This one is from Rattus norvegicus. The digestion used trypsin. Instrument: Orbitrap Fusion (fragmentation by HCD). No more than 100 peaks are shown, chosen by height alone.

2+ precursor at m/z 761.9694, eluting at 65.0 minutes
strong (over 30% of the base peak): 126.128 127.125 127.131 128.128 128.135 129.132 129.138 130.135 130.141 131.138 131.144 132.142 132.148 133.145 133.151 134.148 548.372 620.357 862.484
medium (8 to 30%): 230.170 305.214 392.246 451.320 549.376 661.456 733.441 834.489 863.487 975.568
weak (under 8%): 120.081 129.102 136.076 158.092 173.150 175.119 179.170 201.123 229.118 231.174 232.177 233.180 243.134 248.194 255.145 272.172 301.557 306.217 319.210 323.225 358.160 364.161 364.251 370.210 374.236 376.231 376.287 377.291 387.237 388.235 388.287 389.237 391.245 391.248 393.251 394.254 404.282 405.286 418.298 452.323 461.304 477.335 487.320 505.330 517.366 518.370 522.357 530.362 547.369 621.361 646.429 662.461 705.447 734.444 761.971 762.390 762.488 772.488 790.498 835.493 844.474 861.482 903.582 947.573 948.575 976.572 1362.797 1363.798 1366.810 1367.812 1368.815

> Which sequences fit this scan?
  [+304.2071]-SLDLEIPK[+304.2071]	99%

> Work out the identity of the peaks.
126.13  reporter
127.13  reporter
127.13  reporter
128.13  reporter
128.14  reporter
129.13  reporter
129.14  reporter
130.14  reporter
130.14  reporter
131.14  reporter
131.14  reporter
132.14  reporter
132.15  reporter
133.15  reporter
133.15  reporter
134.15  reporter
201.12  int LD-CO
229.12  int LD
243.13  int LE
305.21  tag ion
306.22  tag ion isotope
358.16  int DLE
364.25  a1
387.24  y4-NH3^2
392.25  b1
393.25  b1 isotope
451.32  y1
452.32  y1 isotope
477.34  a2
487.32  b2-H2O
505.33  b2
530.36  y2-H2O
548.37  y2
549.38  y2 isotope
620.36  b3
621.36  b3 isotope
661.46  y3
662.46  y3 isotope
705.45  a4
733.44  b4
734.44  b4 isotope
761.97  precursor^2
772.49  y4-H2O
790.50  y4
834.49  a5
835.49  a5 isotope
844.47  b5-H2O
862.48  b5
863.49  b5 isotope
903.58  y5
947.57  a6
948.58  a6 isotope
975.57  b6
976.57  b6 isotope

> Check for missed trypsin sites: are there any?
No.

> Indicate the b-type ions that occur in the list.
b1, b2, b3, b4, b5 and b6.